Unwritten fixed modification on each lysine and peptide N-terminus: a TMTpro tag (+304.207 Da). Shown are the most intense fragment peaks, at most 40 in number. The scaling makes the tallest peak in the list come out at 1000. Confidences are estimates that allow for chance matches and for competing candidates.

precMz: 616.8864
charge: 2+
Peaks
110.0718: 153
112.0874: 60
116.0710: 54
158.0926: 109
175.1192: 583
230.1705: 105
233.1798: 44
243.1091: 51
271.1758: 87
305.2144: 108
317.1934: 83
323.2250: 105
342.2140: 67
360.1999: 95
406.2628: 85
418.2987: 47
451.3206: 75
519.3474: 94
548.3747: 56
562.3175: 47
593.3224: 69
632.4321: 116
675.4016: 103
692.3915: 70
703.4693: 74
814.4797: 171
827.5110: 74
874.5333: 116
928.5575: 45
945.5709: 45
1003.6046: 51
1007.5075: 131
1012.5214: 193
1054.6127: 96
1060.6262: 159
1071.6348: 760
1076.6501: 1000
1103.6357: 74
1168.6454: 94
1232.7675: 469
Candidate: TILANGALR
Confidence in the match: 99%
Calculated monoisotopic mass: 1231.7573 Da; Precursor error: +0.8 ppm; Backbone bonds with an ion: 7 of 8; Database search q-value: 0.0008; Observed mass: 1231.758 Da
Labelled peaks: 112.0874 immonium R-NH3, 158.0926 y1-NH3, 175.1192 y1, 243.1091 int(ANG), 271.1758 y2-NH3, 305.2144 cleaved tag, 342.2140 y3-NH3, 406.2628 b1, 519.3474 b2, 632.4321 b3, 703.4693 b4, 827.5110 y8, 874.5333 b6, 945.5709 b7, 1232.7675 p

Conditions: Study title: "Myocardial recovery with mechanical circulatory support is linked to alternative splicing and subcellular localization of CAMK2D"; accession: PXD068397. The sample under study is from Homo sapiens. Digestion: trypsin. Measurements were performed with Q Exactive HF-X as the instrument. Fragments with a clear isotope pattern were recalculated as singly charged ions.